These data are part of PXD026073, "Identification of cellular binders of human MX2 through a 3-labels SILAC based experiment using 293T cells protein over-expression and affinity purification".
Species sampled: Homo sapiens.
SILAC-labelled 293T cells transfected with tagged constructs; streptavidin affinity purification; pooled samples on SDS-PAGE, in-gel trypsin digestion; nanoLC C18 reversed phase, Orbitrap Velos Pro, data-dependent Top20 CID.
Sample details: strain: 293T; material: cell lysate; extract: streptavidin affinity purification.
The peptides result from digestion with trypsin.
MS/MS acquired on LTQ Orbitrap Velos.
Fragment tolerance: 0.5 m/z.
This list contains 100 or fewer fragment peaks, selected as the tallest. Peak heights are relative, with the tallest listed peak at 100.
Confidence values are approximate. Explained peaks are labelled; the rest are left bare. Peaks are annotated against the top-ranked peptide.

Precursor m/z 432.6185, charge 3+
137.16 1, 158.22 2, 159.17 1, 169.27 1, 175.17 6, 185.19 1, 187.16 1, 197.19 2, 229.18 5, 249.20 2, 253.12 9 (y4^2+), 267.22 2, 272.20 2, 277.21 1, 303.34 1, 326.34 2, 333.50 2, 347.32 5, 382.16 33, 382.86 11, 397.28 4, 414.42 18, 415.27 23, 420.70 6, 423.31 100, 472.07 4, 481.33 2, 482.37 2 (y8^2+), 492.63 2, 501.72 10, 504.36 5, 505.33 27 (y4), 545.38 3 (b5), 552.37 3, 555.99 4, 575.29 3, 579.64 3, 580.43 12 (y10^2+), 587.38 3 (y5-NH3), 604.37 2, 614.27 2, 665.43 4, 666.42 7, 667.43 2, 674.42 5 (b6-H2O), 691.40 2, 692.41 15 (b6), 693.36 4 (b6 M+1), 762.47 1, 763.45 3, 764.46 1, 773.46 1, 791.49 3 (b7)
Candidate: K[+8.0142]PVIVFVPSR[+10.0083]K[+8.0142] (firm)
Chemical formula: C43[13C]18H104N8[15N]8O13; Monoisotopic mass: 1294.8335 Da; Mass error: +0.1 ppm; Explained intensity: 22%; Bond coverage: 5 of 10; Species: Homo sapiens; Residues the ladder does not order: P2-V3, I4-V5, P8-K11